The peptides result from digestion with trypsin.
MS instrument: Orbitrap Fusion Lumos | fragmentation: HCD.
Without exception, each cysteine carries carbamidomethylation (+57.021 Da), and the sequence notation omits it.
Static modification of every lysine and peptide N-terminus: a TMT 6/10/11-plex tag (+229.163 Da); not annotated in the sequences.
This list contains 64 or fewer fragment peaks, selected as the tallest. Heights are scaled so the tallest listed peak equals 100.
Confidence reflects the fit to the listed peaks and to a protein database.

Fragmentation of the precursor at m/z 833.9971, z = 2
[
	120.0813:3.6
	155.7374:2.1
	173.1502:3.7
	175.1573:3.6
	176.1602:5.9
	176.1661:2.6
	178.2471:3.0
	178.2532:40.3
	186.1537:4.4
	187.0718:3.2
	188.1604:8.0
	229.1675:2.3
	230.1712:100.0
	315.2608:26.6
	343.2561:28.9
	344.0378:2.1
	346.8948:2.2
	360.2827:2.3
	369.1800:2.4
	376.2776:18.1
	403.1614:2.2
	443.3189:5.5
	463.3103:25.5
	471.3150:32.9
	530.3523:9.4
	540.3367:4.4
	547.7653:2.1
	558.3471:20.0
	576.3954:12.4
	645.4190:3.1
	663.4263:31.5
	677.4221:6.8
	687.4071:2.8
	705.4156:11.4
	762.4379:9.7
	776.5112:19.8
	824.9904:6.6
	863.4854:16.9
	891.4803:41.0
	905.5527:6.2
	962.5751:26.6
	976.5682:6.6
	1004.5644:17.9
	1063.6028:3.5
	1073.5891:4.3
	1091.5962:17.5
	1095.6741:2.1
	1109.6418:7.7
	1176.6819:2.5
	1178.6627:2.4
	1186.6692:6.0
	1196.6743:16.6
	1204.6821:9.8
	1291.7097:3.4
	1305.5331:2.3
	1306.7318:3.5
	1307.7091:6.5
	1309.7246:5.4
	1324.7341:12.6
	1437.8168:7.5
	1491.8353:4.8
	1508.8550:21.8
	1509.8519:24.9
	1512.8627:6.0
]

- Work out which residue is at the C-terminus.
  K, lysine.

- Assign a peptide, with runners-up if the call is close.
  LQSFGEISLSK (prob. 99%)

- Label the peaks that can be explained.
  tag ion 230.1712; b6 891.4803; b2 471.3150; y4 663.4263; b1 343.2561; a1 315.2608; y7 962.5751; y2 463.3103; b3 558.3471; y5 776.5112; y1 376.2776; b7 1004.5644; b8 1091.5962; a6 863.4854; y9 1196.6743; y10 1324.7341; y3 576.3954; b4 705.4156; b9 1204.6821; b5 762.4379; a3 530.3523; y8 1109.6418; a4 677.4221; a7 976.5682; parent-H2O 2+ 824.9904; y10-NH3 1307.7091; y6 905.5527; b9-H2O 1186.6692; a2 443.3189; b3-H2O 540.3367; b8-H2O 1073.5891; F immonium 120.0813; a8 1063.6028; y10-H2O 1306.7318; b10 1291.7097; int(GE) 187.0718; y4-H2O 645.4190; b4-H2O 687.4071; a9 1176.6819; y9-H2O 1178.6627

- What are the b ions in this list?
  b1, b2, b3, b4, b5, b6, b7, b8, b9 and b10.

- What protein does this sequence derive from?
  ATP-dependent RNA helicase CshA (Dhaf_3118, B8G080), residues 6 to 16.